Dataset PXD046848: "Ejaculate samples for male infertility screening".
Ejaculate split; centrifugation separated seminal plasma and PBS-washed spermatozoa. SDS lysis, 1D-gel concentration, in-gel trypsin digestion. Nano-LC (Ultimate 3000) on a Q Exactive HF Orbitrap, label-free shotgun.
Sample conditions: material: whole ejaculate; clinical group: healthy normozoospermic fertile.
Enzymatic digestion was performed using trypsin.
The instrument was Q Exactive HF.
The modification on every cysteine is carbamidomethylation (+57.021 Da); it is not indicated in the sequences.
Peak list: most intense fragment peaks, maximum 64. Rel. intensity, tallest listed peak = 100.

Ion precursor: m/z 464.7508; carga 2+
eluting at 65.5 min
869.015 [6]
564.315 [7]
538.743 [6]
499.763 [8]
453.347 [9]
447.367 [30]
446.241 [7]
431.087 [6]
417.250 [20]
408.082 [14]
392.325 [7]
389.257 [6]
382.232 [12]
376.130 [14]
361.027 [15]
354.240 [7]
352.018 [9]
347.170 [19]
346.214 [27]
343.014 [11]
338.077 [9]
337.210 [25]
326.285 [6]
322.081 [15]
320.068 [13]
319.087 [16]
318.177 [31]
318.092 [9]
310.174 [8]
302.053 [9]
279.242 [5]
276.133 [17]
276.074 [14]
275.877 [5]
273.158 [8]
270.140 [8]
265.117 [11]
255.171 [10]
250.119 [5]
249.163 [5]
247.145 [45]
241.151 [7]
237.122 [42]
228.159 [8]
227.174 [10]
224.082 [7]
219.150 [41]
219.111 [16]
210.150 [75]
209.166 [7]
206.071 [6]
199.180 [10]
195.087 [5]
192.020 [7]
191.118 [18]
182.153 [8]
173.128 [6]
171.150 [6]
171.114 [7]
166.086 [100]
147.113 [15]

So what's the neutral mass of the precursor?
First m/z − 1.00728, then × 2: 927.487 Da.

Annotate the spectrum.
y1 166.086
y2 237.122
b2 247.145
b3 346.214
b4 417.250
b5 564.315
y2-H2O 219.111
y3-H2O 347.170
a2 219.150
a4 389.257
int(VAFQ) 446.241

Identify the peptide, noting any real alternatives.
VFVAFQAF - very high, 99%

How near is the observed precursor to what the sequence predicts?
Theoretical m/z = 464.7500, thus error = +1.7 ppm.

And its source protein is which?
Pancreatic adenocarcinoma up-regulated factor (ZG16B, Q96DA0), residues 86 to 93.